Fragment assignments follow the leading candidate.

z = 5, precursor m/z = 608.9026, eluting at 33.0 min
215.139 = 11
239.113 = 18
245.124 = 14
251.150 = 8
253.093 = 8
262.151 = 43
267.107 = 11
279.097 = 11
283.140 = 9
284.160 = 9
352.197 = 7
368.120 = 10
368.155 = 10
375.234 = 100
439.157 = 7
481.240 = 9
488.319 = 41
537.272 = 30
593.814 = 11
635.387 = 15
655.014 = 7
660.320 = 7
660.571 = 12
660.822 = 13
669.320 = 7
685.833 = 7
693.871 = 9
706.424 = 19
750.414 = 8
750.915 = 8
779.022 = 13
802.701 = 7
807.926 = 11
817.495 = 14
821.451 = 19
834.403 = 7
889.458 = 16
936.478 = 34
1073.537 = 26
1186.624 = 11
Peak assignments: [(215.139, "internal TL"), (239.113, "internal TH"), (245.124, "y2-NH3"), (251.150, "internal LH"), (253.093, "internal HD"), (262.151, "y2"), (267.107, "internal HE"), (279.097, "internal YD"), (284.160, "b3-H2O"), (352.197, "internal LTH"), (368.120, "internal HDD"), (368.155, "internal THE"), (375.234, "y3"), (439.157, "internal HDDA"), (481.240, "internal LTHE"), (488.319, "y4"), (537.272, "y9(2+)"), (593.814, "y10(2+)"), (635.387, "y5"), (655.014, "y17(3+)"), (669.320, "b6"), (693.871, "y12(2+)"), (706.424, "y6"), (750.414, "y13(2+)"), (750.915, "y13(2+)+i"), (779.022, "b20(3+)"), (802.701, "b21(3+)"), (807.926, "y14(2+)"), (821.451, "y7"), (834.403, "y21(3+)"), (889.458, "y15(2+)"), (936.478, "y8"), (1073.537, "y9"), (1186.624, "y10")]
Sequence: STLTHEMYDGKYDITVLHDDAFIISR (prob. 0.99)
PTMs: none | Chemical formula: C135H206N34O44S | Calculated mass: 3039.4648 Da | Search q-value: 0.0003 | Measured neutral mass: 3039.477 Da | Stretches of unproven order: S1-H5, M7-D9, G10-K11, T15-V16, S25-R26

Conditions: Proteins were digested with trypsin. The peptide ions were fragmented by HCD; the mass spectrometer was Q Exactive.